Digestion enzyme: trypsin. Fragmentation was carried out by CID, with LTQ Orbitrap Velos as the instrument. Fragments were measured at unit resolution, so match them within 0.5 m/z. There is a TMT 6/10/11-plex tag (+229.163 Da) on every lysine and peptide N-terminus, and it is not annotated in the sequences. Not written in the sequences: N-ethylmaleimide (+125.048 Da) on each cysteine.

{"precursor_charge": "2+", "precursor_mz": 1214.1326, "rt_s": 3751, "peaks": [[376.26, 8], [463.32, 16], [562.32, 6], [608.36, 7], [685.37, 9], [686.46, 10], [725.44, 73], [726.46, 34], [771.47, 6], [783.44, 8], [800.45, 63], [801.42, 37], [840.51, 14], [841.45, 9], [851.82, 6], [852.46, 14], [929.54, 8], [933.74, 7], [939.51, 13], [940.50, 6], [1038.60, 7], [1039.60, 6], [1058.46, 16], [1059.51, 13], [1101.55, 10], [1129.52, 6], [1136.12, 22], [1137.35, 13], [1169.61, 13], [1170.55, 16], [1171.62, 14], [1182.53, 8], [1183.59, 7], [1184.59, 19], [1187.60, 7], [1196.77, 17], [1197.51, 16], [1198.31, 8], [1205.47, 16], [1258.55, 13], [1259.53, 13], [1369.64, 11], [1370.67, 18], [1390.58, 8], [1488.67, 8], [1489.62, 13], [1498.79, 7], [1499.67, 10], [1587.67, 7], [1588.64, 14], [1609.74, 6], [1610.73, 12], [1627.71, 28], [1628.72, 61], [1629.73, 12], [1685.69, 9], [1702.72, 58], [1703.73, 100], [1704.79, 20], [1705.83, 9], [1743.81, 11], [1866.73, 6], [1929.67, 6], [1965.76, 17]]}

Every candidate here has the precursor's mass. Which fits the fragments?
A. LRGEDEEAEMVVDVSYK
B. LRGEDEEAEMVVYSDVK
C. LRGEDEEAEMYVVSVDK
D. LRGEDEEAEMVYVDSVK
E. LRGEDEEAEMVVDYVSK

Answer: E
Ion types: b and y; matched: 19 for A, 16 for B, 12 for C, 16 for D and 22 for E.

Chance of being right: 0.99
Annotated peaks: 376.26 [y1]; 463.32 [y2]; 562.32 [y3]; 685.37 [b4]; 725.44 [y4]; 726.46 [y4 M+1]; 783.44 [b5-NH3]; 800.45 [b5]; 801.42 [b5 M+1]; 840.51 [y5]; 841.45 [y5 M+1]; 851.82 [b13 2+]; 929.54 [b6]; 939.51 [y6]; 940.50 [y6 M+1]; 1038.60 [y7]; 1039.60 [y7 M+1]; 1058.46 [b7]; 1101.55 [a8]; 1129.52 [b8]; 1169.61 [y8]; 1258.55 [b9]; 1259.53 [b9 M+1]; 1369.64 [y10]; 1488.67 [b11]; 1498.79 [y11]; 1587.67 [b12]; 1609.74 [y12-H2O]; 1610.73 [y12-NH3]; 1627.71 [y12]; 1702.72 [b13]